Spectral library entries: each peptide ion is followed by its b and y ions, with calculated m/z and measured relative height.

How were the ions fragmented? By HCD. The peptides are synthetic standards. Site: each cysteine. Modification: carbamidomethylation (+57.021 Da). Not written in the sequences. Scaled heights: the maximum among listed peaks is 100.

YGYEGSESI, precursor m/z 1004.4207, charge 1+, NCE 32
	132.102,12 "y1"
	219.134,46 "y2"
	221.092,100 "b2"
	348.177,11 "y3"
	384.155,89 "b3"
	492.230,16 "y5"
	513.198,59 "b4"
	570.219,15 "b5"
	621.273,17 "y6"
	657.251,20 "b6"
	784.336,15 "y7"
	786.294,23 "b7"
	873.326,20 "b8"

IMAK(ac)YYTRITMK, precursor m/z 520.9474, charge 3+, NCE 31
	147.113,11 "y1"
	245.132,9 "b2"
	278.153,8 "y2"
	379.201,5 "y3"
	456.752,2 "y7^2"
	538.284,12 "y8^2"
	623.337,29 "y9^2"
	648.386,2 "y5"
	658.855,100 "y10^2"
	724.375,77 "y11^2"
	749.434,9 "y6"
	912.497,17 "y7"
	1069.550,2 "b8"
	1075.560,36 "y8"
	1245.666,3 "y9"
	1316.703,2 "y10"

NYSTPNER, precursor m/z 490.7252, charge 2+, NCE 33
	175.119,8 "y1"
	258.132,4 "y4^2"
	278.114,13 "b2"
	304.162,2 "y2"
	308.656,2 "y5^2"
	365.146,2 "b3"
	418.204,2 "y3"
	515.257,45 "y4"
	616.305,22 "y5"
	703.337,100 "y6"
	866.400,5 "y7"

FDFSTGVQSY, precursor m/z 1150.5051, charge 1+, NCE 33
	182.081,58 "y1"
	263.103,100 "b2"
	269.113,14 "y2"
	397.172,48 "y3"
	410.171,47 "b3"
	496.240,4 "y4"
	497.203,19 "b4"
	598.251,9 "b5"
	654.309,15 "y6"
	655.272,49 "b6"
	754.341,34 "b7"
	882.399,11 "b8"

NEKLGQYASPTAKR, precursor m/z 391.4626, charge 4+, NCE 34
	175.119,24 "y1"
	238.153,4 "y4^2"
	244.093,2 "b2"
	286.679,100 "y5^2"
	298.500,2 "y8^3"
	303.214,7 "y2"
	330.195,51 "y6^2"
	365.714,24 "y7^2"
	374.251,23 "y3"
	417.211,4 "b7^2"
	447.246,12 "y8^2"
	475.299,37 "y4"
	539.786,2 "y10^2"
	542.293,3 "b5"
	572.352,75 "y5"
	596.328,2 "y11^2"
	659.383,33 "y6"
	660.375,10 "y12^2"
	670.352,2 "b6"
	730.421,14 "y7"
	893.484,4 "y8"

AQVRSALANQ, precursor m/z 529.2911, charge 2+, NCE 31
	147.076,64 "y1"
	200.103,24 "b2"
	261.119,37 "y2"
	332.156,11 "y3"
	363.716,6 "b7^2"
	399.235,7 "b8^2"
	456.257,7 "b9^2"
	613.342,29 "b6"
	726.426,82 "b7"
	797.463,100 "b8"
	858.479,13 "y8"
	911.506,59 "b9"

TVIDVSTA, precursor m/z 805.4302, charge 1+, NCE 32
	191.103,10 "y2"
	201.123,100 "b2"
	278.135,6 "y3"
	314.207,13 "b3"
	377.203,2 "y4"
	429.234,85 "b4"
	528.303,8 "b5"
	615.335,3 "b6"

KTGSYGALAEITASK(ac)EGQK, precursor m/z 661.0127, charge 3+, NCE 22
	147.113,14 "y1"
	275.171,5 "y2"
	332.193,17 "y3"
	359.690,8 "y6^2"
	389.708,3 "b8^2"
	395.209,14 "y7^2"
	425.227,6 "b9^2"
	445.733,36 "y8^2"
	461.235,23 "y4"
	489.748,38 "b10^2"
	502.275,22 "y9^2"
	546.290,27 "b11^2"
	566.796,10 "y10^2"
	596.814,51 "b12^2"
	602.314,2 "y11^2"
	631.341,25 "y5"
	632.333,15 "b13^2"
	665.325,12 "b7"
	675.849,13 "b14^2"
	718.373,94 "y6"
	760.901,6 "b15^2"
	778.409,15 "b8"
	789.410,76 "y7"
	825.423,13 "b16^2"
	849.446,20 "b9"
	853.933,5 "b17^2"
	890.458,100 "y8"
	917.963,20 "b18^2"
	978.489,74 "b10"
	1003.542,18 "y9"
	1091.573,31 "b11"
	1132.584,12 "y10"
	1192.621,9 "b12"
	1263.658,3 "b13"